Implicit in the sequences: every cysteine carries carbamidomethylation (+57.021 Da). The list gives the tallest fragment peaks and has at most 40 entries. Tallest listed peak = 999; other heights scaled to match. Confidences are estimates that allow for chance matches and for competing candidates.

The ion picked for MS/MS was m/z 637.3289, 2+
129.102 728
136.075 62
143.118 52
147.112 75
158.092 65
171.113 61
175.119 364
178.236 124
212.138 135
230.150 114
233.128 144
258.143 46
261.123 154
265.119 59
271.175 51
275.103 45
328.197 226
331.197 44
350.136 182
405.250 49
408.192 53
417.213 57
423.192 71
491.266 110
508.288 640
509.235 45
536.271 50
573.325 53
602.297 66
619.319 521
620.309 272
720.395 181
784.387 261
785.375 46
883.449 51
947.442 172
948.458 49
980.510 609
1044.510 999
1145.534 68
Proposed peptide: KTPYFTLM(ox)EK
Confidence: almost certain
PTMs: oxidation on M8
Chemical formula: C59H92N12O17S
Calculated monoisotopic mass: 1272.6424 Da
Error: +0.7 ppm
Intensity explained: 68%
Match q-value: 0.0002
From protein: Uncharacterized protein LOC113498285 (LOC113498285, A0A7E5W162)
Species: Trichoplusia ni
Precursor neutral mass: 1272.643 Da
Fragment ions:
129.102 728 y(1)-H2O
136.075 62 Y immonium
143.118 52 none
147.112 75 y(1)
158.092 65 none
171.113 61 none
175.119 364 none
178.236 124 none
212.138 135 b(2)-H2O
230.150 114 b(2)
233.128 144 internal-PY-CO
258.143 46 y(2)-H2O
261.123 154 internal-PY
265.119 59 none
271.175 51 none
275.103 45 none
328.197 226 none
331.197 44 none
350.136 182 none
405.250 49 none
408.192 53 internal-PYF
417.213 57 none
423.192 71 y(3)
491.266 110 none
508.288 640 none
509.235 45 internal-TPYF
536.271 50 y(4)
573.325 53 y(5)-CH4SO
602.297 66 none
619.319 521 b(5)-H2O
620.309 272 b(5)-NH3
720.395 181 y(6)-CH4SO
784.387 261 y(6)
785.375 46 none
883.449 51 y(7)-CH4SO
947.442 172 y(7)
948.458 49 none
980.510 609 b(8)-H2O
1044.510 999 y(8)
1145.534 68 y(9)

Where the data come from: The study's record names Spodoptera frugiperda and Trichoplusia ni. Conditions of this sample: strain: High Five; material: cells; extract: tryptic peptides, high pH reversed-phase prefractionated; method: MaxQuant Andromeda peak list, HCD FTMS. The digestion used trypsin. The peak lists were processed by MaxQuant, which moves fragments of known charge to their 1+ m/z.